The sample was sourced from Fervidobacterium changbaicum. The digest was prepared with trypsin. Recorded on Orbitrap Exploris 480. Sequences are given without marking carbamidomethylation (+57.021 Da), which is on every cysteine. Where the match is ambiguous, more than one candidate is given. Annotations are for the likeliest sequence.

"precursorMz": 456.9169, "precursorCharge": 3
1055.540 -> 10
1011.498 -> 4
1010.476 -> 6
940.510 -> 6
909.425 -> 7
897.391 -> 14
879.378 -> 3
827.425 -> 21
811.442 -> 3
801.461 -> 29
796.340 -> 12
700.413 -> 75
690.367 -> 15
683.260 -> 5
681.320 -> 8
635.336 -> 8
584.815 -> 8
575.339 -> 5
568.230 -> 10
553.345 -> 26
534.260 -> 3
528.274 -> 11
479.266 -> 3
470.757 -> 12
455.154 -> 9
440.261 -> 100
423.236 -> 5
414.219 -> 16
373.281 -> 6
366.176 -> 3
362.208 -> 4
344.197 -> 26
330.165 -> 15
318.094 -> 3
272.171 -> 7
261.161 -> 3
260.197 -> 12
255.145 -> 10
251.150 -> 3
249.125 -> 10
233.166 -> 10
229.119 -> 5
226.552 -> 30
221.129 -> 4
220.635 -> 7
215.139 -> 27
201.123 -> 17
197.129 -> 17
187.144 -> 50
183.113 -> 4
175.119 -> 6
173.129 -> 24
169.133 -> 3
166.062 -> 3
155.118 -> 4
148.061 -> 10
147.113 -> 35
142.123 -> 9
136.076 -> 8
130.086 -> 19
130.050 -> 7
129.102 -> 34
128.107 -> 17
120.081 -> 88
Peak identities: y1 +K (147.113); y2 +L (260.197); y3 +I (373.281); y3 2+ (187.144); y5 +SD (575.339); y6 +D (690.367); y7 +H (827.425); y7 2+ (414.219); y8 +I (940.510); y8 2+ (470.757); y9 +D (1055.540); y9 2+ (528.274); y10 2+ +L (584.815); y11 2+ +T (635.336); b2 +VT (201.123); y1-H2O (129.102); y1-NH3 (130.086); b2-H2O (183.113); a2 (173.129); int DSD (318.094); int TLD (330.165); int DIH (366.176); int HDSD (455.154)
Possible sequences:
- VTLDIHDSDILK (secure)
Mods: none | Molecular formula: C60H101N15O21 | Theoretical neutral mass: 1367.7296 Da | Mass error: -0.6 ppm | Intensity explained: 35% | Bonds covered: 10 of 11 | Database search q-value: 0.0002 | Order taken from the database: S8-D9
Likely also present: ITFLPAPR (2+, m/z 457.78): y1 (175.119); b2 (215.139); y2 (272.171); b3 (362.208); y4 (440.261); y5 (553.345); y6 (700.413); y7 (801.461)